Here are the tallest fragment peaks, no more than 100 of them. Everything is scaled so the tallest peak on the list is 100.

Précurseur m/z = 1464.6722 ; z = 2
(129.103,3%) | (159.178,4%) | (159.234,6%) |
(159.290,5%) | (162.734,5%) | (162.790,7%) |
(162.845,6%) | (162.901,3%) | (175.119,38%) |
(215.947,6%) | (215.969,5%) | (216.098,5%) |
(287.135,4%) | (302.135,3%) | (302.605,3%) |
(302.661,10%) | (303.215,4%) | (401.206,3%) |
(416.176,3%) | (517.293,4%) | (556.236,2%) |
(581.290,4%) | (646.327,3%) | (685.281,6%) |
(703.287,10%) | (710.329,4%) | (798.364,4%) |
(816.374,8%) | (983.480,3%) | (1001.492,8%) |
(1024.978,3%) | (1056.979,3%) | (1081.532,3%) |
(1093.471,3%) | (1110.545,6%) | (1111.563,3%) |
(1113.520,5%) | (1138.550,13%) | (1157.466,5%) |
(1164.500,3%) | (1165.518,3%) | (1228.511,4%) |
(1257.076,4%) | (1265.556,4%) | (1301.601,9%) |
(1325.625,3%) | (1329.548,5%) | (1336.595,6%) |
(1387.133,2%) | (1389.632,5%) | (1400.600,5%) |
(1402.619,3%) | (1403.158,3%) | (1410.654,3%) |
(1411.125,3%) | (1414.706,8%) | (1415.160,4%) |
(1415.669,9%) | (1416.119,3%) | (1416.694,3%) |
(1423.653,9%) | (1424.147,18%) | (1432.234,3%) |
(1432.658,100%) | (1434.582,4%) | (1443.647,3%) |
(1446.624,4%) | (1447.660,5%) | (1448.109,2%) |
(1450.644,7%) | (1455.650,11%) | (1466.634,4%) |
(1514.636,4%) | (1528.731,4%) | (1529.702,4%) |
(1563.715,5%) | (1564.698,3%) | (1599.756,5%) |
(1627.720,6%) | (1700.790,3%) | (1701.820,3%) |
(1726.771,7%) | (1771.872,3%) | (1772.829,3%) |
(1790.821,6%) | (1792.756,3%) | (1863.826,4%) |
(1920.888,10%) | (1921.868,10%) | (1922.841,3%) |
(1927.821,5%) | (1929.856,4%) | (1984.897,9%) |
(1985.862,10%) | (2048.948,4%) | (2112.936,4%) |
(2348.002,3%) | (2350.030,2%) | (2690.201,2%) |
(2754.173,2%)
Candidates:
1) SQAETGEIKGHYLNATAGTC(+57.02)EEM(+15.99)MKR (low, 60%)
2) SQAETGEIKGHYLNATAGTC(+57.02)EEMM(+15.99)KR (very low, 35%)
The site of the modification is ambiguous.
Measured neutral mass: 2927.330 Da
Marked peaks for the first candidate: 175.119: y1 | 216.098: b2 | 287.135: b3 | 302.135: internal-AET | 303.215: y2 | 416.176: b4 | 517.293: y4-CH4SO | 556.236: b6-H2O | 581.290: y4 | 646.327: y5-CH4SO | 685.281: b7-H2O | 703.287: b7 | 710.329: y5 | 798.364: b8-H2O | 816.374: b8 | 983.480: b10-H2O | 1001.492: b10 | 1024.978: y18-CH4SO²⁺ | 1056.979: y18²⁺ | 1093.471: y9-CH4SO | 1110.545: a11 | 1113.520: y19²⁺ | 1138.550: b11 | 1157.466: y9 | 1165.518: b22-H2O²⁺ | 1228.511: y10 | 1257.076: y22²⁺ | 1265.556: y11-CH4SO | 1301.601: b12 | 1329.548: y11 | 1336.595: y12-CH4SO | 1400.600: y12 | 1414.706: b13 | 1432.658: precursor-CH4SO²⁺ | 1450.644: y13-CH4SO | 1455.650: precursor-H2O²⁺ | 1514.636: y13 | 1528.731: b14 | 1563.715: y14-CH4SO | 1599.756: b15 | 1627.720: y14 | 1700.790: b16 | 1771.872: b17 | 1790.821: y15 | 1927.821: y16 | 1984.897: y17 | 2048.948: y18-CH4SO | 2112.936: y18 | 2348.002: b22 | 2690.201: b25-CH4SO | 2754.173: b25

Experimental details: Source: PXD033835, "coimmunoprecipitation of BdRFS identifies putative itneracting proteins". The sample was sourced from Brachypodium distachyon. The study looks for proteins that interact with the Brachypodium distachyon Regulator of Stress and Flowering protein (BdRFS) in healthy leaf tissue. An N-terminally His-SUMO-tagged BdRFS, truncated by its first 45 residues to make it soluble, was used as bait for co-immunoprecipitation, and the eluted proteins were identified by LC-MS/MS. Experimental condition: material: leaf; health: healthy; extract: co-immunoprecipitation eluate, in-gel trypsin digest. The peptides result from digestion with trypsin. The instrument in this experiment was Q Exactive HF; ions were fragmented by HCD.